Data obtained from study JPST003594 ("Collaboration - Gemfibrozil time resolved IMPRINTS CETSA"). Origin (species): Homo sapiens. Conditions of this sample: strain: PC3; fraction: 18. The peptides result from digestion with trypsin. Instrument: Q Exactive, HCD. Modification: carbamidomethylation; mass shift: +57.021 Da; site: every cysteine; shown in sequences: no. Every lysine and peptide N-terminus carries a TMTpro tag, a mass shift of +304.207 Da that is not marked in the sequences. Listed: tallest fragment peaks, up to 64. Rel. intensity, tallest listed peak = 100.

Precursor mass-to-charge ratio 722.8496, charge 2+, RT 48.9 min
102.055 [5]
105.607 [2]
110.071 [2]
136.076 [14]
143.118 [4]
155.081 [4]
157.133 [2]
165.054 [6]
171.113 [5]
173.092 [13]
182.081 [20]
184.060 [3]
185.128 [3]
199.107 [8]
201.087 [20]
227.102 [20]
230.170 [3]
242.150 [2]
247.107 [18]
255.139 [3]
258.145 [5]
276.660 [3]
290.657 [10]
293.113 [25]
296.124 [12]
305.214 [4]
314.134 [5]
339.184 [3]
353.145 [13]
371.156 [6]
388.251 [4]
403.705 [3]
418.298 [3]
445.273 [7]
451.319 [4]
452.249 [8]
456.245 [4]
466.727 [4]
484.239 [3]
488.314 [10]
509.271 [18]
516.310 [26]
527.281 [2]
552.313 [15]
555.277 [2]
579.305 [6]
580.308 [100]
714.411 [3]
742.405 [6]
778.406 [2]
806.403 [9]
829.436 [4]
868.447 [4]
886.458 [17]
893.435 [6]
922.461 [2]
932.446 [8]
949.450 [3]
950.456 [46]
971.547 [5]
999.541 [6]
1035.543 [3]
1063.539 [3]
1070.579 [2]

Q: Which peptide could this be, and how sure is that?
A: M(+15.99)GAPESGLAEY
Certainty: almost certain, 99%
Runners-up: none in contention

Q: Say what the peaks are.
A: 102.06 = E immonium, 136.08 = Y immonium, 143.12 = int GL-CO, 157.13 = int LA-CO, 171.11 = int GL, 173.09 = int AE-CO, 182.08 = y1, 185.13 = int LA, 199.11 = int PE-CO, 201.09 = int AE, 227.10 = int PE, 242.15 = int GLA, 258.15 = int SGL, 293.11 = y2-H2O, 296.12 = int PES-H2O, 305.21 = intact tag, 314.13 = int PES, 371.16 = int PESG, 445.27 = b2-CH4SO, 452.25 = b1, 484.24 = int PESGL, 509.27 = b2, 516.31 = b3-CH4SO, 552.31 = a3, 555.28 = int PESGLA, 580.31 = b3, 742.41 = b5-CH4SO, 778.41 = a5, 806.40 = b5, 829.44 = b6-CH4SO, 886.46 = b7-CH4SO, 893.44 = b6, 922.46 = a7, 932.45 = b7-H2O, 950.46 = b7, 999.54 = b8-CH4SO, 1035.54 = a8, 1063.54 = b8, 1070.58 = b9-CH4SO

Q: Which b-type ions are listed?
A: b1, b2, b3, b5, b6, b7 and b8.

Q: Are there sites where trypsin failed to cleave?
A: None present.

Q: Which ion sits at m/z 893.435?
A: It is b6 at m/z 893.435: the first 6 residues (MGAPES), charge 1+.

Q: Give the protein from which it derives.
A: Ferritin heavy chain (FTH1, P02794), residues 159 to 169.